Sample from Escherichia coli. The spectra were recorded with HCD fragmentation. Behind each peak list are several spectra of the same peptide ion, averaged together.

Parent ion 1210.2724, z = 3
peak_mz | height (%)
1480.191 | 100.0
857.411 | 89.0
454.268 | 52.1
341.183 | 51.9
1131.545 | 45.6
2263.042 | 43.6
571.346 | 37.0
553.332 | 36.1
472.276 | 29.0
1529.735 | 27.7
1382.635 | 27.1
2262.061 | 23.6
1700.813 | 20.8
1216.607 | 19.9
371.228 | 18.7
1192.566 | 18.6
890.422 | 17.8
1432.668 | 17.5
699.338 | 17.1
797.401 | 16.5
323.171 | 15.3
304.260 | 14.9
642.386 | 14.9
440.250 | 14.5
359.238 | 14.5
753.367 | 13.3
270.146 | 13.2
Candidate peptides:
  SLSALVVPVGSLEDPEAYQGLAHYLEHMSLMGSK - 0.60
Peak identities:
ion	m/z
y27^2	1480.191
b5-18	454.268
b4-18	341.183
y20^2	1131.545
y20+i	2263.042
b6	571.346
b6-18	553.332
b5	472.276
y28^2	1529.735
y20	2262.061
internal SALV	371.228
y8	890.422
y12	1432.668
y7	753.367
b3-18	270.146